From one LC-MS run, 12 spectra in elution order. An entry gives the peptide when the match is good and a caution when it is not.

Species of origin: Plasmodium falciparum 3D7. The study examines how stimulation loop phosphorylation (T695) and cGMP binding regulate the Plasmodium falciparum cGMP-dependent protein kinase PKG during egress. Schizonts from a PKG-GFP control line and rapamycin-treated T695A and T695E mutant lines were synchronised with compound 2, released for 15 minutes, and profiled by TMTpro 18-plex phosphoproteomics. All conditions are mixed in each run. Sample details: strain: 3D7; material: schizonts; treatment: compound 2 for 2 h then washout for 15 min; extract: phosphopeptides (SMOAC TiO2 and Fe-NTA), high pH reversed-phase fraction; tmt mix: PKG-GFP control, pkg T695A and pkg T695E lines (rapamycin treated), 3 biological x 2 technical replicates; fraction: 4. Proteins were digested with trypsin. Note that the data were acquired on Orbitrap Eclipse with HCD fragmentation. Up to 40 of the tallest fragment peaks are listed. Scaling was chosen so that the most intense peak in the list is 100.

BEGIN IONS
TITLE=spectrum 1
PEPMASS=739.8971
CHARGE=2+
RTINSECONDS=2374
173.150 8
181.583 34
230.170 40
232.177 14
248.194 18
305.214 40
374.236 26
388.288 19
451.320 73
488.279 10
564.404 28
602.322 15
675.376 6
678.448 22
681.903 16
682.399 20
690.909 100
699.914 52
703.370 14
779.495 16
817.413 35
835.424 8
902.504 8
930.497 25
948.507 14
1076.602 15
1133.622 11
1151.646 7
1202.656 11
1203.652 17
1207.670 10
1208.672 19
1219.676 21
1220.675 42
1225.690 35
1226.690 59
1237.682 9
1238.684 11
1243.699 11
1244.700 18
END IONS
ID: [TMTpro]-S[Phospho]NNTNIK[TMTpro]
P(correct): 99%
Molecular formula: C47[13C]14H106N13[15N]4O22P
Measured neutral mass: 1477.780 Da
Assignments: [(690.909, "p-H3PO4(2+)"), (451.320, "y1"), (305.214, "whole tag"), (817.413, "b5-H3PO4"), (564.404, "y2"), (930.497, "b6-H3PO4"), (678.448, "y3"), (779.495, "y4"), (602.322, "b3-H3PO4"), (703.370, "b4-H3PO4"), (488.279, "b2-H3PO4")]

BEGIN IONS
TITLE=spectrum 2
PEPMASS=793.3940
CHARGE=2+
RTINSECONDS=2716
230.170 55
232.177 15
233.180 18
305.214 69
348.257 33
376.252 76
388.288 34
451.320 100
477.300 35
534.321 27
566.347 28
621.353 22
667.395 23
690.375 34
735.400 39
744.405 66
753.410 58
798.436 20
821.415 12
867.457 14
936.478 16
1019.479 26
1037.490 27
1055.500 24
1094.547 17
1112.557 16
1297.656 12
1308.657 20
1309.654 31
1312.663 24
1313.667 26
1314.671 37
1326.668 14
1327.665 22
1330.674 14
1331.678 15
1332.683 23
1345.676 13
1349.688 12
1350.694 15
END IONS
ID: [TMTpro]-ATGSS[Phospho]MTDK[TMTpro]
P(correct): 98%
Molecular formula: C50[13C]14H111N12[15N]4O25PS
Measured neutral mass: 1584.773 Da
Assignments: [(451.320, "y1"), (376.252, "b1"), (305.214, "whole tag"), (744.405, "p-H3PO4(2+)"), (477.300, "b2"), (690.375, "b5-H3PO4"), (348.257, "a1"), (566.347, "y2"), (1037.490, "b8-H3PO4"), (534.321, "b3"), (667.395, "y3"), (621.353, "b4"), (798.436, "y4"), (1112.557, "y8-H3PO4"), (867.457, "y5-H3PO4"), (821.415, "b6-H3PO4")]

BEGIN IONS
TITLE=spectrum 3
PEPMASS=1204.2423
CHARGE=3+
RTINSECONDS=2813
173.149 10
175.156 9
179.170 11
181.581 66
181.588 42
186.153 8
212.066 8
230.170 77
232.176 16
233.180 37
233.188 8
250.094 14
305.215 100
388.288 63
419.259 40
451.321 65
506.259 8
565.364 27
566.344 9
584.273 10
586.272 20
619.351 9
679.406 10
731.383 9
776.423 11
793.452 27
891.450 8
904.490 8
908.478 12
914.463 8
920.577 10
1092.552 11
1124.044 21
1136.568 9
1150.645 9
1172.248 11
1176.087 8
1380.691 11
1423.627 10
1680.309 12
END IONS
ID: [TMTpro]-NK[TMTpro]S[Phospho]DDDDNYK[TMTpro]GDDNNDNNNK[TMTpro]
P(correct): 98%
Molecular formula: C120[13C]28H233N34[15N]8O59P
Measured neutral mass: 3609.705 Da
Assignments: [(305.215, "whole tag"), (451.321, "y1"), (419.259, "b1"), (793.452, "y4"), (565.364, "y2"), (908.478, "y5"), (1380.691, "b7-H3PO4"), (776.423, "y4-NH3"), (920.577, "b3-H3PO4"), (679.406, "y3"), (1136.568, "y7"), (1150.645, "b5-H3PO4"), (891.450, "y5-NH3")]

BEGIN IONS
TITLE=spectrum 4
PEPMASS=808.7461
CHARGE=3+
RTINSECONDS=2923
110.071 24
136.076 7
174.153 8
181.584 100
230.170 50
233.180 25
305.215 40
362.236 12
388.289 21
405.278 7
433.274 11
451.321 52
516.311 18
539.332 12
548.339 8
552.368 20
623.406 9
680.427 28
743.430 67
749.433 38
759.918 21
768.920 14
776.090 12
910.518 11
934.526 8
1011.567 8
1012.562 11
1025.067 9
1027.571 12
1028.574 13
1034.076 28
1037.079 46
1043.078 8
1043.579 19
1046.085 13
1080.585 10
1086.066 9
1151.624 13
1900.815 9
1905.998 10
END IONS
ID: [TMTpro]-GAT[Phospho]K[TMTpro]EAS[Phospho]TTEGATK[TMTpro]
P(correct): 90%
Alternative assignments: [TMTpro]-GAT[Phospho]K[TMTpro]EAST[Phospho]TEGATK[TMTpro] (5%)
Molecular formula: C78[13C]21H171N19[15N]6O39P2
Measured neutral mass: 2423.216 Da
Assignments (best match): [(451.321, "y1"), (305.215, "whole tag"), (680.427, "y4"), (552.368, "y2"), (516.311, "b3-H3PO4"), (1151.624, "y9-H3PO4"), (1028.574, "b4-H2O"), (362.236, "b1"), (776.090, "p-H3PO4(3+)"), (539.332, "b5-H3PO4(2+)"), (433.274, "b2"), (910.518, "y6"), (1080.585, "y8-H3PO4"), (623.406, "y3"), (1011.567, "y7"), (405.278, "a2")]

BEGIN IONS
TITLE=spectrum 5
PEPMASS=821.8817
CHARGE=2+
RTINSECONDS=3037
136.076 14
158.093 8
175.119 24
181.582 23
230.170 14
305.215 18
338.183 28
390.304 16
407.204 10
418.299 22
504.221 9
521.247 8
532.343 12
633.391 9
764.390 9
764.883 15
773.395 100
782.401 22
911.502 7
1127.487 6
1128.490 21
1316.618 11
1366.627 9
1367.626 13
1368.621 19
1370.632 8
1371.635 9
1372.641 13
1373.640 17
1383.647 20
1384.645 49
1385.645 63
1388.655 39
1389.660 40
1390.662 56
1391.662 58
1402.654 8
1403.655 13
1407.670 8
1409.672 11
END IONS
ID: [TMTpro]-INTYNNNS[Phospho]YR
P(correct): 99%
Molecular formula: C61[13C]7H105N18[15N]2O25P
Measured neutral mass: 1641.749 Da
Assignments: [(338.183, "y2"), (175.119, "y1"), (418.299, "b1"), (305.215, "whole tag"), (390.304, "a1"), (136.076, "immonium Y"), (532.343, "b2"), (407.204, "y3-H3PO4"), (633.391, "b3"), (521.247, "y4-H3PO4"), (158.093, "y1-NH3"), (1127.487, "y9-H3PO4")]

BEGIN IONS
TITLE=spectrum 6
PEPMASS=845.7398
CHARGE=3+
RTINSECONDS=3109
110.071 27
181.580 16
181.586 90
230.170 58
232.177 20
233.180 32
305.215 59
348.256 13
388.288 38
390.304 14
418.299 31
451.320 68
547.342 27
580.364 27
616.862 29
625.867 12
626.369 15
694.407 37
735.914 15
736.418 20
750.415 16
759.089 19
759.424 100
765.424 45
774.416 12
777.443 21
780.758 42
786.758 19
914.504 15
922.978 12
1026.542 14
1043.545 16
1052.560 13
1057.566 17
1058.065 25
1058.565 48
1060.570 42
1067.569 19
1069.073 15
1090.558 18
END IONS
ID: [TMTpro]-LEK[TMTpro]S[Phospho]S[Phospho]DEHM[Oxidation]NEK[TMTpro]
P(correct): 90%
Molecular formula: C82[13C]21H172N20[15N]6O40P2S
Measured neutral mass: 2534.198 Da
Assignments: [(451.320, "y1"), (305.215, "whole tag"), (694.407, "y3"), (418.299, "b1"), (547.342, "b2"), (580.364, "y2"), (110.071, "immonium H"), (777.443, "y4-CH4SO"), (1043.545, "y6-CH4SO"), (914.504, "y5-CH4SO"), (390.304, "a1")]

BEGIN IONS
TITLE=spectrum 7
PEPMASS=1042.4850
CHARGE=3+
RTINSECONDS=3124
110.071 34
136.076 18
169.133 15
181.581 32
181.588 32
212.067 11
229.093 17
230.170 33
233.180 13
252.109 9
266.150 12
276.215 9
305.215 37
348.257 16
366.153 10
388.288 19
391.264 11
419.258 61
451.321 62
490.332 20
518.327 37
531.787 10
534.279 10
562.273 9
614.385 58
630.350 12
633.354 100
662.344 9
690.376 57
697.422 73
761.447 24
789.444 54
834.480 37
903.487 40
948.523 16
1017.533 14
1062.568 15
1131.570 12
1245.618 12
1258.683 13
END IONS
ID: [TMTpro]-NVDGVNNNNYNNS[Phospho]PVNNHM[Oxidation]YK[TMTpro]
P(correct): 90%
Alternative assignments: [TMTpro]-NVDGVNNNNY[Phospho]NNSPVNNHM[Oxidation]YK[TMTpro] (10%)
Molecular formula: C116[13C]14H200N35[15N]4O46PS
Measured neutral mass: 3124.433 Da
Assignments (best match): [(633.354, "b3"), (697.422, "y3-CH4SO"), (451.321, "y1"), (419.258, "b1"), (614.385, "y2"), (690.376, "b4"), (789.444, "b5"), (903.487, "b6"), (518.327, "b2"), (834.480, "y4-CH4SO"), (305.215, "whole tag"), (110.071, "immonium H"), (761.447, "a5"), (490.332, "a2"), (136.076, "immonium Y"), (229.093, "int. NN"), (948.523, "y5-CH4SO"), (1062.568, "y6-CH4SO"), (1017.533, "b7"), (1258.683, "y8-CH4SO"), (1245.618, "b9"), (1131.570, "b8"), (391.264, "a1"), (366.153, "int. NNH"), (562.273, "int. PVNNH"), (252.109, "int. NH")]

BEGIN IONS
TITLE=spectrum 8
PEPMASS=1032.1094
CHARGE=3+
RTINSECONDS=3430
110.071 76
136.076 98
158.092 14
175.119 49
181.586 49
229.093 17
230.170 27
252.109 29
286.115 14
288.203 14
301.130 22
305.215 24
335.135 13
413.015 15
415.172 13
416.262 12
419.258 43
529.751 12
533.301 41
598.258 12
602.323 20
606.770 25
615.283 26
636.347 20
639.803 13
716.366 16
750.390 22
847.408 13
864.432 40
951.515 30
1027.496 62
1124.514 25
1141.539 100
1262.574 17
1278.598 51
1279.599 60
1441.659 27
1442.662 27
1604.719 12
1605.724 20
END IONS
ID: [TMTpro]-NNS[Phospho]NNNNNGYYYHNYNNGYQIR
P(correct): 99%
Molecular formula: C123[13C]7H182N39[15N]2O46P
Measured neutral mass: 3093.306 Da
Assignments: [(1141.539, "y9"), (136.076, "immonium Y"), (110.071, "immonium H"), (1027.496, "y8"), (1279.599, "y10 M+1"), (1278.598, "y10"), (175.119, "y1"), (419.258, "b1"), (533.301, "b2"), (864.432, "y7"), (252.109, "int. HN"), (1442.662, "y11 M+1"), (1441.659, "y11"), (1124.514, "y9-NH3"), (305.215, "whole tag"), (301.130, "int. YH"), (750.390, "y6"), (602.323, "b3-H3PO4"), (636.347, "y5"), (1605.724, "y12 M+1"), (229.093, "int. NN"), (716.366, "b4-H3PO4"), (158.092, "y1-NH3"), (286.115, "int. NNG"), (288.203, "y2"), (847.408, "y7-NH3"), (639.803, "y10(2+)"), (415.172, "int. YHN"), (335.135, "int. NGY"), (1604.719, "y12"), (416.262, "y3")]

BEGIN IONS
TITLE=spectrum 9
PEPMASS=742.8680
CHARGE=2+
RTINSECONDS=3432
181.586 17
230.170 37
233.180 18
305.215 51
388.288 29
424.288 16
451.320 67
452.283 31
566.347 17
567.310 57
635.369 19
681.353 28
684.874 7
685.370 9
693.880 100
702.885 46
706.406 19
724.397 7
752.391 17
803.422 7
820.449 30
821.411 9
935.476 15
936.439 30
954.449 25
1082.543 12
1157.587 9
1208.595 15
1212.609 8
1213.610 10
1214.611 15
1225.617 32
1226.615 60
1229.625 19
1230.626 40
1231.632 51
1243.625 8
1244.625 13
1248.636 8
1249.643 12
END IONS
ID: [TMTpro]-FDNAS[Phospho]DK[TMTpro]
P(correct): 99%
Molecular formula: C49[13C]14H100N11[15N]4O23P
Measured neutral mass: 1483.721 Da
Assignments: [(693.880, "p-H3PO4(2+)"), (451.320, "y1"), (567.310, "b2"), (305.215, "whole tag"), (452.283, "b1"), (820.449, "y5-H3PO4"), (936.439, "b6-H3PO4"), (681.353, "b3"), (635.369, "y3-H3PO4"), (706.406, "y4-H3PO4"), (752.391, "b4"), (566.347, "y2"), (424.288, "a1"), (935.476, "y6-H3PO4"), (821.411, "b5-H3PO4"), (724.397, "a4")]

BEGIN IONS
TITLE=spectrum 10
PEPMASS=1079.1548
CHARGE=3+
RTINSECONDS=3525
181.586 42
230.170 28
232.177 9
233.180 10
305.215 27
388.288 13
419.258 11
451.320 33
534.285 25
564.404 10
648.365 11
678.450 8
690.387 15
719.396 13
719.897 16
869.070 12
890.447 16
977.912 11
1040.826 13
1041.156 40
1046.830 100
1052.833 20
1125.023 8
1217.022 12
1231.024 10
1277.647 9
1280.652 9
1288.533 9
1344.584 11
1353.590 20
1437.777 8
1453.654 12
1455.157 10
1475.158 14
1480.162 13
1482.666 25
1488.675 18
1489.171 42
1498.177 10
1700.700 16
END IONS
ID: [TMTpro]-NDRMS[Phospho]C[Carbamidomethyl]EYNEDRNIC[Carbamidomethyl]SENLK[TMTpro]
P(correct): 85%
Molecular formula: C115[13C]14H210N35[15N]4O49PS3
Measured neutral mass: 3234.443 Da
Assignments: [(451.320, "y1"), (305.215, "whole tag"), (534.285, "b2"), (890.447, "b5-H3PO4"), (1700.700, "b11-H3PO4"), (719.897, "y9(2+) M+1"), (690.387, "b3"), (719.396, "y9(2+)"), (419.258, "b1"), (564.404, "y2"), (678.450, "y3"), (1437.777, "y9")]

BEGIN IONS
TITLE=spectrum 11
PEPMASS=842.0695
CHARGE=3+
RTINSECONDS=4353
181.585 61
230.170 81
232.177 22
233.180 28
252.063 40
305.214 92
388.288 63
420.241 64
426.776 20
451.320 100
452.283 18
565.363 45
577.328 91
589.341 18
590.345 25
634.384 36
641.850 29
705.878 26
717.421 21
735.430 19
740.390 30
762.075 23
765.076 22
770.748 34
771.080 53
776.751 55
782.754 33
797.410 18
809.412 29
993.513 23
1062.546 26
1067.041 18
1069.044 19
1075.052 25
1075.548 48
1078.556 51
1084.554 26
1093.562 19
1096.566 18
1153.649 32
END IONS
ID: [TMTpro]-DK[TMTpro]WDEQS[Phospho]NTS[Phospho]NK[TMTpro]
P(correct): 95%
Molecular formula: C83[13C]21H167N21[15N]6O40P2
Measured neutral mass: 2523.187 Da
Assignments: [(451.320, "y1"), (305.214, "whole tag"), (577.328, "b4(2+)"), (420.241, "b1"), (565.363, "y2"), (634.384, "y3-H3PO4"), (1153.649, "b4"), (740.390, "b7-H3PO4(2+)"), (809.412, "p-H3PO4(3+)"), (641.850, "b5(2+)"), (705.878, "b6(2+)"), (426.776, "b2(2+)"), (735.430, "y4-H3PO4"), (797.410, "b8-H3PO4(2+)")]

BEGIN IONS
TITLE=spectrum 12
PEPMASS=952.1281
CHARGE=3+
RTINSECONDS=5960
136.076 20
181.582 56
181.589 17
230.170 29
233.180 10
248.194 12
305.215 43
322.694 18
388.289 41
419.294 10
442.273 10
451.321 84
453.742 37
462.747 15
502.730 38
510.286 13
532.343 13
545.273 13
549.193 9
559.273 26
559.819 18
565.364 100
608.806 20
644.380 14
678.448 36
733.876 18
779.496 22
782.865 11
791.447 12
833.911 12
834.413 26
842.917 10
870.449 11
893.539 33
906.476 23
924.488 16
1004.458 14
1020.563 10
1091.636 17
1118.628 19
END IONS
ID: [TMTpro]-RNS[Phospho]FDLVYSDS[Phospho]NVNTINK[TMTpro]
P(correct): 45%
Alternative assignments: [TMTpro]-RNS[Phospho]FDLVYS[Phospho]DSNVNTINK[TMTpro] (35%); [TMTpro]-RNS[Phospho]FDLVY[Phospho]SDSNVNTINK[TMTpro] (15%)
Measured neutral mass: 2853.362 Da
Assignments (best match): [(565.364, "y2"), (451.321, "y1"), (305.215, "whole tag"), (502.730, "b5(2+)"), (453.742, "b5-H3PO4(2+)"), (678.448, "y3"), (893.539, "y5"), (559.273, "b6(2+)"), (906.476, "b5-H3PO4"), (779.496, "y4"), (136.076, "immonium Y"), (608.806, "b7(2+)"), (1118.628, "b7-H3PO4"), (559.819, "b7-H3PO4(2+)"), (322.694, "b3-H3PO4(2+)"), (644.380, "b3-H3PO4"), (1004.458, "b5"), (510.286, "b6-H3PO4(2+)"), (791.447, "b4-H3PO4")]